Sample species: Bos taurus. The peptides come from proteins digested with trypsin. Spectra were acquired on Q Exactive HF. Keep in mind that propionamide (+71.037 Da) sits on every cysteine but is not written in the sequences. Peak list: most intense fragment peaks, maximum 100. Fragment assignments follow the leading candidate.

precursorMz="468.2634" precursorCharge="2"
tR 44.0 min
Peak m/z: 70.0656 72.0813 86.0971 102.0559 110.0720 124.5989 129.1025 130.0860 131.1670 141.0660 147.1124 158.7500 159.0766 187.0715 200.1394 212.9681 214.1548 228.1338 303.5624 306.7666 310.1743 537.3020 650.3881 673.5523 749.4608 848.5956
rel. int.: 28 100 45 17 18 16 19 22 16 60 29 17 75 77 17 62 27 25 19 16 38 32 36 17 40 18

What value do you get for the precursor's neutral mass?
934.512 Da, where the mass equals 2 times (m/z − 1.00728).

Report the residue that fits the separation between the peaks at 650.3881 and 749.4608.
Delta = 99.0727; match: valine (V) (residue mass 99.0684).

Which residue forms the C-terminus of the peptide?
Lysine, symbol K.

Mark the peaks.
Imm-V 72.0813 | b2 187.0715 | a2 159.0766 | Imm-L/I 86.0971 | y6 749.4608 | y2 310.1743 | y5 650.3881 | y4 537.3020 | y1 147.1124 | int(LN) 228.1338 | y1-NH3 130.0860 | y1-H2O 129.1025 | Imm-E 102.0559 | int(LN-CO) 200.1394

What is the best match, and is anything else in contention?
GEVLNLYK 99%